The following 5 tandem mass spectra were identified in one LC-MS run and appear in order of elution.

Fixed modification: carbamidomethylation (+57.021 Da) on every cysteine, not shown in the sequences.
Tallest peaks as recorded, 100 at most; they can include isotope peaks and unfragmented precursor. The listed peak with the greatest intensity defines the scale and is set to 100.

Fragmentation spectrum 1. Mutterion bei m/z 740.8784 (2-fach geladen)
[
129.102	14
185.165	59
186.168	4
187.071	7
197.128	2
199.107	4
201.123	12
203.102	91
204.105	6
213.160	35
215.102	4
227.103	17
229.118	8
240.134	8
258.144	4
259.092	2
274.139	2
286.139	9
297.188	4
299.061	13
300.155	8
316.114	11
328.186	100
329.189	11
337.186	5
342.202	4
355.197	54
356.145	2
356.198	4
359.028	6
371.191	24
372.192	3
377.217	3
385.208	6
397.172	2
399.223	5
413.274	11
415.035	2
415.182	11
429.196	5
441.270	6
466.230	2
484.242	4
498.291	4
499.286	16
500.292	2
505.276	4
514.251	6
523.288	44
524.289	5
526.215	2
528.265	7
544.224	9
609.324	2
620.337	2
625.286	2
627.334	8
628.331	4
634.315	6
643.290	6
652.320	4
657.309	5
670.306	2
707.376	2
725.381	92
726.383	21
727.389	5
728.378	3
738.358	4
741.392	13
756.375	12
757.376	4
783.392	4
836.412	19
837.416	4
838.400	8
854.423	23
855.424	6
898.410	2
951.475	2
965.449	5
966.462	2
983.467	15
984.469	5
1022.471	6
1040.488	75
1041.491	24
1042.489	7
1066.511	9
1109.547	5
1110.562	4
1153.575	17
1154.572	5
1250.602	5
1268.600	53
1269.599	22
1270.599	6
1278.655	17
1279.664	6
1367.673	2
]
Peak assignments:
185.165 → a2
186.168 → a2 13C
187.071 → internal GE
199.107 → internal EP-CO
201.123 → internal DL-CO
203.102 → y2
204.105 → y2 13C
213.160 → b2
215.102 → internal VD
227.103 → internal EP
229.118 → internal DL
240.134 → internal EK-H2O
258.144 → internal EK
259.092 → internal EE
274.139 → y3
286.139 → internal DLG
300.155 → internal LGE
316.114 → internal GEE
328.186 → b3
329.189 → b3 13C
337.186 → internal PEK-H2O
355.197 → internal PEK
356.145 → internal EEP
356.198 → internal PEK 13C
371.191 → y4
372.192 → y4 13C
385.208 → internal VDLG
413.274 → a4
415.182 → internal DLGE
429.196 → internal LGEE
441.270 → b4
484.242 → internal EPEK
498.291 → b5
499.286 → y5
500.292 → y5 13C
523.288 → internal PEKPA
524.289 → internal PEKPA 13C
609.324 → b6-H2O
620.337 → internal PEKPAP
627.334 → b6
628.331 → b6 13C
707.376 → y7-H2O
725.381 → y7
726.383 → y7 13C
727.389 → y7 13C2
728.378 → a7
738.358 → b7-H2O
756.375 → b7
757.376 → b7 13C
836.412 → y8-H2O
837.416 → y8-H2O 13C
854.423 → y8
855.424 → y8 13C
965.449 → y9-H2O
983.467 → y9
984.469 → y9 13C
1022.471 → y10-H2O
1040.488 → y10
1041.491 → y10 13C
1042.489 → y10 13C2
1153.575 → y11
1154.572 → y11 13C
1268.600 → y12
1269.599 → y12 13C
1270.599 → y12 13C2
1278.655 → b12
1279.664 → b12 13C
1367.673 → y13
Best hit: IVDLGEEPEKPAPS (confidence 0.99)
Theoretical neutral mass: 1479.7457 Da; Explained intensity: 87%; Neutral mass: 1479.742 Da

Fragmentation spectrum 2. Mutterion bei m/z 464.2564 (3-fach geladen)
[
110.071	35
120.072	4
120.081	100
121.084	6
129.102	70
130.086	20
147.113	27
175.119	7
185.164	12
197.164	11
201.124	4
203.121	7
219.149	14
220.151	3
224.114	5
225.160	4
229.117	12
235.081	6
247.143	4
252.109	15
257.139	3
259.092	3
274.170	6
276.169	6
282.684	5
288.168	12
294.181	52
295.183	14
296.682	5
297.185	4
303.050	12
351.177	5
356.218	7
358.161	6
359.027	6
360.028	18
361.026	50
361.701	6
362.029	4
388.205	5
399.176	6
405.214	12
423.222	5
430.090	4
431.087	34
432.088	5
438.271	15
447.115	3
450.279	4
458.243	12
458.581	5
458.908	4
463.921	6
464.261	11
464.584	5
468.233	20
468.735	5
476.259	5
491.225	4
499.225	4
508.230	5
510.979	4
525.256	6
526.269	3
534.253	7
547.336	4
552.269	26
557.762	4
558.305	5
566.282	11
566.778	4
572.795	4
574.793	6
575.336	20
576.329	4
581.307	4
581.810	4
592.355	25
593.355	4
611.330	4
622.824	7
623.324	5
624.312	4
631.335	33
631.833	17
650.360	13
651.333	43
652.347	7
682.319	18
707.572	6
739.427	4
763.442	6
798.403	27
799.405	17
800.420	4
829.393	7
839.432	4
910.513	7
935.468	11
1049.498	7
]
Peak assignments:
110.071 → imm H
120.081 → imm F
121.084 → imm F 13C
129.102 → y1-H2O
130.086 → y1-NH3
147.113 → y1
201.124 → internal VE-CO
219.149 → internal FV-CO
220.151 → internal FV-CO 13C
229.117 → internal VE
247.143 → internal FV
259.092 → internal EE
276.169 → y2-H2O
294.181 → y2
295.183 → y2 13C
358.161 → internal VEE
405.214 → y3-H2O
423.222 → y3
458.243 → precursor-H2O 3+
458.581 → precursor-H2O 3+ 13C
468.233 → y7 2+
468.735 → y7 2+ 13C
476.259 → b8-NH3 2+
534.253 → y4-H2O
552.269 → y4
575.336 → b5-H2O
576.329 → b5-NH3
622.824 → b10 2+
623.324 → b10 2+ 13C
651.333 → y5
798.403 → y6
799.405 → y6 13C
935.468 → y7
Best hit: RLVSHFVEEFK (confidence 0.90)
Theoretical neutral mass: 1389.7405 Da; Explained intensity: 52%; From protein: Heat shock 70 kDa protein 1-like (HSPA1L, P34931); Residues: 238-248; Neutral mass: 1389.747 Da

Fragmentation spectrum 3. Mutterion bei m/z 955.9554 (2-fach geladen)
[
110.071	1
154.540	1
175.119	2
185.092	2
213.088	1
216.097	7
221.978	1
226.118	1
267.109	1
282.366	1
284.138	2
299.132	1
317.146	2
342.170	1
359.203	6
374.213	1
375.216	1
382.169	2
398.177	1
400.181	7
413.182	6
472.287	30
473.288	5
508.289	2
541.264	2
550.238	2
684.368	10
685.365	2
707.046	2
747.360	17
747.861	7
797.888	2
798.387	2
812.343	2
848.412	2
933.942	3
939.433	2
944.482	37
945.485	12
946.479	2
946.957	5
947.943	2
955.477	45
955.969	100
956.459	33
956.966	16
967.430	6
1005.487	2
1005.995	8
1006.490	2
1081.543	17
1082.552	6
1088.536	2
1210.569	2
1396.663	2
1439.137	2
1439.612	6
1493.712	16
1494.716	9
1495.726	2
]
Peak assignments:
110.071 → imm H
175.119 → y1
185.092 → internal PS
213.088 → internal PD
216.097 → b2
267.109 → internal EH
284.138 → internal PW
299.132 → b3-H2O
317.146 → b3
359.203 → y3
400.181 → b4-H2O
413.182 → internal PWE
472.287 → y4
473.288 → y4 13C
550.238 → internal PWEH
684.368 → y6
747.360 → y12 2+
747.861 → y12 2+ 13C
797.888 → y13 2+
798.387 → y13 2+ 13C
848.412 → y14 2+
939.433 → a8
944.482 → y8
945.485 → y8 13C
946.957 → precursor-H2O 2+
967.430 → b8
1081.543 → y9
1082.552 → y9 13C
1396.663 → y11
1439.612 → b12
1493.712 → y12
1494.716 → y12 13C
1495.726 → y12 13C2
Best hit: TNTTPWEHPYPDLPSR (confidence 0.99)
Theoretical neutral mass: 1909.8959 Da; Explained intensity: 50%; Neutral mass: 1909.896 Da

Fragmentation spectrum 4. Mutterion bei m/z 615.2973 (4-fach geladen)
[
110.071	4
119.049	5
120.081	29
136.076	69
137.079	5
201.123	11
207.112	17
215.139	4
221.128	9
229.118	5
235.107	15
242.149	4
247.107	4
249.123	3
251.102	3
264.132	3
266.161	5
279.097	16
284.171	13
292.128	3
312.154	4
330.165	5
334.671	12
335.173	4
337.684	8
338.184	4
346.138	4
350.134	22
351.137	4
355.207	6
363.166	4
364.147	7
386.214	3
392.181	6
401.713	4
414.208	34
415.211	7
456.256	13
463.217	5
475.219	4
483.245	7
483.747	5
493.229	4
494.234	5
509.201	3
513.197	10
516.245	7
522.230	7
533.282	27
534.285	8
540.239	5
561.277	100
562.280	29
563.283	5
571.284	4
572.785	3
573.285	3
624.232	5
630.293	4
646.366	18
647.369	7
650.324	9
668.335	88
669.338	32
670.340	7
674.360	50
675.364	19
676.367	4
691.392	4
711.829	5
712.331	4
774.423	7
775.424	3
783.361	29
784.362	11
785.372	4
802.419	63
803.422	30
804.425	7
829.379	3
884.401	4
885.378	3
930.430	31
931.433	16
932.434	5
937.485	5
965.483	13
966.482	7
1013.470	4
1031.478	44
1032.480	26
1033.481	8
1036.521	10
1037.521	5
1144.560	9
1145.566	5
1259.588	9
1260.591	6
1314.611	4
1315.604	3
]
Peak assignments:
110.071 → imm H
120.081 → imm F
136.076 → imm Y
137.079 → imm Y 13C
201.123 → internal DI-CO
207.112 → internal YA-CO
215.139 → internal IT
221.128 → internal TF-CO
229.118 → internal DI
235.107 → internal YA
242.149 → internal LQ
249.123 → internal TF
251.102 → internal YD-CO
264.132 → internal QY-CO
266.161 → y2-H2O
279.097 → internal YD
284.171 → y2
292.128 → internal QY
312.154 → internal DIT-H2O
330.165 → internal DIT
334.671 → y6 2+
335.173 → y6 2+ 13C
337.684 → b5 2+
338.184 → b5 2+ 13C
346.138 → internal TFD-H2O
350.134 → internal AYD
351.137 → internal AYD 13C
355.207 → y3
363.166 → internal QYA
364.147 → internal TFD
386.214 → a3
392.181 → y7 2+
401.713 → b6 2+
414.208 → b3
415.211 → b3 13C
456.256 → y4
463.217 → internal AYDI
483.245 → b7 2+
483.747 → b7 2+ 13C
493.229 → internal YDIT
513.197 → internal YAYD
516.245 → y9 2+
522.230 → internal PDTAH
533.282 → a4
534.285 → a4 13C
561.277 → b4
562.280 → b4 13C
563.283 → b4 13C2
571.284 → y5
572.785 → y10 2+
573.285 → y10 2+ 13C
630.293 → y11 2+
646.366 → a5
647.369 → a5 13C
650.324 → y6-H2O
668.335 → y6
669.338 → y6 13C
670.340 → y6 13C2
674.360 → b5
675.364 → b5 13C
676.367 → b5 13C2
711.829 → y12 2+
712.331 → y12 2+ 13C
774.423 → a6
775.424 → a6 13C
783.361 → y7
784.362 → y7 13C
785.372 → y7 13C2
802.419 → b6
803.422 → b6 13C
804.425 → b6 13C2
884.401 → y15-NH3 2+
930.430 → y8
931.433 → y8 13C
932.434 → y8 13C2
937.485 → a7
965.483 → b7
966.482 → b7 13C
1013.470 → y9-H2O
1031.478 → y9
1032.480 → y9 13C
1033.481 → y9 13C2
1036.521 → b8
1037.521 → b8 13C
1144.560 → y10
1145.566 → y10 13C
1259.588 → y11
1260.591 → y11 13C
1314.611 → b10
1315.604 → b10 13C
Best hit: REQFLQYAYDITFDPDTAHK (confidence 0.99)
Theoretical neutral mass: 2457.1601 Da; Explained intensity: 97%; From protein: Tripartite motif-containing protein 16 (TRIM16, O95361); Residues: 365-384; Neutral mass: 2457.160 Da

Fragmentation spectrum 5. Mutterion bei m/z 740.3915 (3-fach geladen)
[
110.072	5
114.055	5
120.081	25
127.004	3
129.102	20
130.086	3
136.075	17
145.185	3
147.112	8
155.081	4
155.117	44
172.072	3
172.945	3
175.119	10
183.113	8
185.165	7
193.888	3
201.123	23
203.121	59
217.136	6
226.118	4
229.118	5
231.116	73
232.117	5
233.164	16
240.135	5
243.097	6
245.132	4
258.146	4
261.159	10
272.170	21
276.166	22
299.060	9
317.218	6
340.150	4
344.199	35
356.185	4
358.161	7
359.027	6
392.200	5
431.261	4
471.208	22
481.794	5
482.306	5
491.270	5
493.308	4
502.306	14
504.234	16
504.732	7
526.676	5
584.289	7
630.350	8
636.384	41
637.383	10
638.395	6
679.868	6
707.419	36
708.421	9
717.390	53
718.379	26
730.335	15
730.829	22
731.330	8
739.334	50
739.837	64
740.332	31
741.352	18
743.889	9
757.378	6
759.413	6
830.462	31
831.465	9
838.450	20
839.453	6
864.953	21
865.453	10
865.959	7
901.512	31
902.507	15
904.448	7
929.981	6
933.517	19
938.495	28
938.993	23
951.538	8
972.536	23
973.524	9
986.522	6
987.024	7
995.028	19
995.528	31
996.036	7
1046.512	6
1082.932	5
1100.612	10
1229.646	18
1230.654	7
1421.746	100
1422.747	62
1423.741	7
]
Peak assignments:
120.081 → imm F
129.102 → y1-H2O
130.086 → y1-NH3
147.112 → y1
172.072 → internal NG
183.113 → internal LS-H2O
201.123 → internal LS
203.121 → a2
217.136 → internal ML-CO
231.116 → b2
232.117 → b2 13C
233.164 → internal LF-CO
240.135 → internal EK-H2O
245.132 → internal ML
258.146 → internal EK
261.159 → internal LF
317.218 → y3
344.199 → b3
392.200 → internal MLF
431.261 → y4
491.270 → b4
502.306 → y5
630.350 → y6
717.390 → y7
743.889 → y14 2+
830.462 → y8
831.465 → y8 13C
864.953 → y16 2+
865.453 → y16 2+ 13C
865.959 → y16 2+ 13C2
901.512 → y9
929.981 → y17-NH3 2+
938.495 → y17 2+
938.993 → y17 2+ 13C
972.536 → y10
973.524 → b8-NH3
986.522 → y18-NH3 2+
987.024 → y18-NH3 2+ 13C
995.028 → y18 2+
995.528 → y18 2+ 13C
996.036 → y18 2+ 13C2
1100.612 → y11
1229.646 → y12
1230.654 → y12 13C
Best hit: VMLFLEEKEQAALSQANGIK (confidence 0.90)
Theoretical neutral mass: 2218.1668 Da; Explained intensity: 45%; Neutral mass: 2218.153 Da

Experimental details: The specimen is from Homo sapiens. The fragmentation method was HCD.